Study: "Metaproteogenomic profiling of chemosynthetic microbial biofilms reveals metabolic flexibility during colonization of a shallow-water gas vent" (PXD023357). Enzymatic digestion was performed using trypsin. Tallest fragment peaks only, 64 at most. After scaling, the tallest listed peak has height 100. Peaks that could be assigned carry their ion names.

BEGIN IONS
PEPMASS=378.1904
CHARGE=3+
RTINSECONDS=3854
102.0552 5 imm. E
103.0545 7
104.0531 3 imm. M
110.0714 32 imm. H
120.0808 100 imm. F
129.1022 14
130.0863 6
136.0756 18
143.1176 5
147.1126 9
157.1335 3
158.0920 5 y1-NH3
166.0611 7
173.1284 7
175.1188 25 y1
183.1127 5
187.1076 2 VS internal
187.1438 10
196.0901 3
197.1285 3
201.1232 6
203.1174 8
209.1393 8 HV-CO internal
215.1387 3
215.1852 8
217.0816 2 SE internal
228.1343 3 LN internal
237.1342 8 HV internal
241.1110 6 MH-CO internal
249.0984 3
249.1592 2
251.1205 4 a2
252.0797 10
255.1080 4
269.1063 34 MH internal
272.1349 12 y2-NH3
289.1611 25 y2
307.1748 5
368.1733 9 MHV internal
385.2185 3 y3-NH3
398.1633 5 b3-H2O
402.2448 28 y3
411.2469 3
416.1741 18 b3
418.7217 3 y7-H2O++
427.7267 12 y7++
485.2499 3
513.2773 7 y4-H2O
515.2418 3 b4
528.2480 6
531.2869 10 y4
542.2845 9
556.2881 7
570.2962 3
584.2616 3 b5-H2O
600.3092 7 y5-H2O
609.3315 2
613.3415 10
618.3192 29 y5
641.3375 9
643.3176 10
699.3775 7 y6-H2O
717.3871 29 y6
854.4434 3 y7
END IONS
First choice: FMHVSELNR
Confidence: 99%
Runners-up: none in contention
Formula: C49H77N15O14S | Error: -0.1 ppm | Backbone bonds with an ion: 7 of 8 | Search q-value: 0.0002 | Precursor neutral mass: 1131.549 Da